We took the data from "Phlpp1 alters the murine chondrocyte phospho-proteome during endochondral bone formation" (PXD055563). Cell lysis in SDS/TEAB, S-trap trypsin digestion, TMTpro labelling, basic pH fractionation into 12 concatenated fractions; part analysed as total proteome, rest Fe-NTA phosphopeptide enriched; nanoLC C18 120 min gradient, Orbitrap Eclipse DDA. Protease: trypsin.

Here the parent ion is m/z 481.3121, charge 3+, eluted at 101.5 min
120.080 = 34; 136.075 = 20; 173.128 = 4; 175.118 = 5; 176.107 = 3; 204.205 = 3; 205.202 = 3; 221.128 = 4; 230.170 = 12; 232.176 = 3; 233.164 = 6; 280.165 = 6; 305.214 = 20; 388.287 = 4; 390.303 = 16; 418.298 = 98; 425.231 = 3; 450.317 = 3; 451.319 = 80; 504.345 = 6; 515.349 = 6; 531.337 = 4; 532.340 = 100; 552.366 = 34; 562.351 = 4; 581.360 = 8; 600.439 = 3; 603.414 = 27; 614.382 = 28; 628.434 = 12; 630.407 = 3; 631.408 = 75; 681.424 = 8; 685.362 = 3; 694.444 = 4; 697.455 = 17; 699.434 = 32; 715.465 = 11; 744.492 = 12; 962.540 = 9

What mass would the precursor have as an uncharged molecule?
The calculation (m/z − 1.00728) × 3 returns 1440.914 Da.

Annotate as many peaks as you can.
136.075 imm Y, 305.214 intact tag, 390.303 a1, 418.298 b1, 451.319 y1, 515.349 b2, 600.439 a3, 614.382 y2, 628.434 b3, 697.455 b4-18, 715.465 b4

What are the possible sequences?
1. [TMTpro]-LPLSLYK[TMTpro] (confidence 99%)

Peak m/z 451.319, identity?
m/z 451.319, ion y1, the last residue (K), charge 1+.